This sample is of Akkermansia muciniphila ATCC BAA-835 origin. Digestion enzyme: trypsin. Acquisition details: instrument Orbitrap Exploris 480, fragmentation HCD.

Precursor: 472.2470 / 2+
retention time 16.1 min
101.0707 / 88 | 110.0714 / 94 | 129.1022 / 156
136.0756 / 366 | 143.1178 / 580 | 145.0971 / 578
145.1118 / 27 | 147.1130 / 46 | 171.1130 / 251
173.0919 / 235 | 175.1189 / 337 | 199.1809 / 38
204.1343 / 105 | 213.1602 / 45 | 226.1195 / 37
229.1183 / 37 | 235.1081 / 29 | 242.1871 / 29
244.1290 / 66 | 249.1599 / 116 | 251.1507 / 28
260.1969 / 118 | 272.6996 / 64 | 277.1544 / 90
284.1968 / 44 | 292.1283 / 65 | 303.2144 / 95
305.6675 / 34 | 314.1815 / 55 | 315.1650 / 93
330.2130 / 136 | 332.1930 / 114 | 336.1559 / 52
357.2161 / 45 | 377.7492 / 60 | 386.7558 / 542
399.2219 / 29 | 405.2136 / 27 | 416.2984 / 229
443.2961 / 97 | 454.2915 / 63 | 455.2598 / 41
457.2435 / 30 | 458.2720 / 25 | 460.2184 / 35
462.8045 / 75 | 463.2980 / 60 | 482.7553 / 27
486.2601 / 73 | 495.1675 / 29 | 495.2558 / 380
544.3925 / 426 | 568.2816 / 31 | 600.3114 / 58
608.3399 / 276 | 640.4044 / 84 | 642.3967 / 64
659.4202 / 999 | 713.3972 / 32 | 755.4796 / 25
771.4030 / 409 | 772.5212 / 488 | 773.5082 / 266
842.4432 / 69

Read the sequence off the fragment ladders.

For the precursor at m/z 472.2470 in charge state 2+, the neutral mass is 942.479 Da.

From a start of water plus a proton (19.018), the y ions read from the C-terminal end:
y1 147.1130: +128.0952 = K
y2 204.1343: +57.0213 = G
y3 332.1930: +128.0587 = Q
y4 495.2558: +163.0628 = Y
y5 608.3399: +113.0841 = L/I
y6 771.4030: +163.0631 = Y
y7 842.4432: +71.0402 = A
From the final y ion to the full peptide (MH+): 101.04 = T

Reading from the N-terminal end, the b series starts at a proton (1.007):
b2 173.0919: +172.0846 = a gap consistent with A + T
b3 336.1559: +163.0640 = Y

The matching sequence is TAYLYQGK, which has a calculated mass of 942.481 Da. The mass differences alone cannot distinguish L from I.

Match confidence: 99%
Ions assigned: 101.0707: imm Q, 129.1022: y1-H2O, 136.0756: imm Y, 145.0971: a2, 147.1130: y1, 173.0919: b2, 204.1343: y2, 314.1815: y3-H2O, 315.1650: y3-NH3, 332.1930: y3, 336.1559: b3, 405.2136: LYQ internal, 495.2558: y4, 608.3399: y5, 771.4030: y6, 842.4432: y7
Probable second peptide in the scan: GLIDKLKR (2+, m/z 471.81): 171.1130: b2, 175.1189: y1, 284.1968: b3, 303.2144: y2, 399.2219: b4, 416.2984: y3, 544.3925: y4, 640.4044: b6, 659.4202: y5